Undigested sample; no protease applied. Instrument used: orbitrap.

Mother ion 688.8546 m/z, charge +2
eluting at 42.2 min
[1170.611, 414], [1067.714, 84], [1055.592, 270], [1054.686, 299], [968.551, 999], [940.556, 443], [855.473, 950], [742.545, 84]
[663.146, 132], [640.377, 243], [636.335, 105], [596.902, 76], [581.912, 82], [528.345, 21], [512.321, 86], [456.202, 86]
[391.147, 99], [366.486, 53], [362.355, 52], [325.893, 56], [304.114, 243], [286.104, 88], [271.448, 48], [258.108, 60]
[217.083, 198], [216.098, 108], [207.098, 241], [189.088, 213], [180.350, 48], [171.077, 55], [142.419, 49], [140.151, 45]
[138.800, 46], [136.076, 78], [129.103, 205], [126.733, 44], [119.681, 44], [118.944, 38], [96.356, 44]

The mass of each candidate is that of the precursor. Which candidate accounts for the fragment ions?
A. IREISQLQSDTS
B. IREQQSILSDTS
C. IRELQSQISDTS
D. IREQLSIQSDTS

IRELQSQISDTS, option C. Tally of matched b and y ions: 6 for A, 6 for B, 8 for C and 6 for D.

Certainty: 99%
What each peak is: y2 +TS (207.10); b4 (512.32); b5 +Q (640.38); b7 +SQ (855.47); b8 +I (968.55); b9 +S (1055.59); b10 +D (1170.61); b11++ +T (636.34); y2-H2O (189.09); y3-H2O (304.11); y4-H2O (391.15); a8 (940.56); internal QS (216.10); internal DT (217.08)